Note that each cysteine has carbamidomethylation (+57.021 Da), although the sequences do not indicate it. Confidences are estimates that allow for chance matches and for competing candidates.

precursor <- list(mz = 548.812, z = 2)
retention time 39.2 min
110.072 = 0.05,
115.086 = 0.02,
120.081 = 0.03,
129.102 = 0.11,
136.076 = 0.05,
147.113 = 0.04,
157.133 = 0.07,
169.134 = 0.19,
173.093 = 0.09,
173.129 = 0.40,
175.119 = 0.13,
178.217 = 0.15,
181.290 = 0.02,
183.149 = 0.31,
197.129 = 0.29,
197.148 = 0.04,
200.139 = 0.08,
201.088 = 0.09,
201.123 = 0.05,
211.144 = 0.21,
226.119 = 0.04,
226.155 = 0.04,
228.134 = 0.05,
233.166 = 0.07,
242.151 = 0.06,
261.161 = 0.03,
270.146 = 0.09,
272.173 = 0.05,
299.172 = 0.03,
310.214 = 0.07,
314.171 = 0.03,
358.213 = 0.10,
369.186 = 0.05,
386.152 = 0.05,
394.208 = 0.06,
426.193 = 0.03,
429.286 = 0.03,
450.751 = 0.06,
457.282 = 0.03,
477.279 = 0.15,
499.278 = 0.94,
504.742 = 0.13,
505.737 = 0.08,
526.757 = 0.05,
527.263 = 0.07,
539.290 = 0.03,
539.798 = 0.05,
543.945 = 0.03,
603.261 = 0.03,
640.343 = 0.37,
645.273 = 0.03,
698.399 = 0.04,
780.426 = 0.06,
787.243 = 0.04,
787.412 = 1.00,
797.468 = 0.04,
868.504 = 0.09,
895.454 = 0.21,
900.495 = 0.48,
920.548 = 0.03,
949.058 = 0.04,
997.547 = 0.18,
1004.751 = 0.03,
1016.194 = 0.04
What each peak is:
175.119  y1 +R
477.279  y4 +SSK
640.343  y5 +Y
787.412  y6 +F
394.208  y6++
900.495  y7 +I
450.751  y7++
997.547  y8 +P
499.278  y8++
197.129  b2 +VP
310.214  b3 +I
457.282  b4 +F
169.134  a2
429.286  a4
183.149  internal PI-CO
211.144  internal PI
233.166  internal IF-CO
261.161  internal IF
358.213  internal PIF
120.081  imm F
136.076  imm Y
Top candidate: VPIFYSSKR
Match probability: 99%
Modifications: none
Chemical formula: C52H81N13O13
Explained intensity: 62%
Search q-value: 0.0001

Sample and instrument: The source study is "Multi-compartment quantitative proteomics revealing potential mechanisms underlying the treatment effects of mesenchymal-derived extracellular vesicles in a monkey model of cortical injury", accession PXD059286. Organism of origin: Macaca mulatta. Conditions of this sample: material: depleted plasma; health: cortical injury of primary motor cortex; time: 14 days after injury (before second infusion). The protease here was trypsin. The fragmentation method was HCD, and the measurements were made on Orbitrap Fusion Lumos.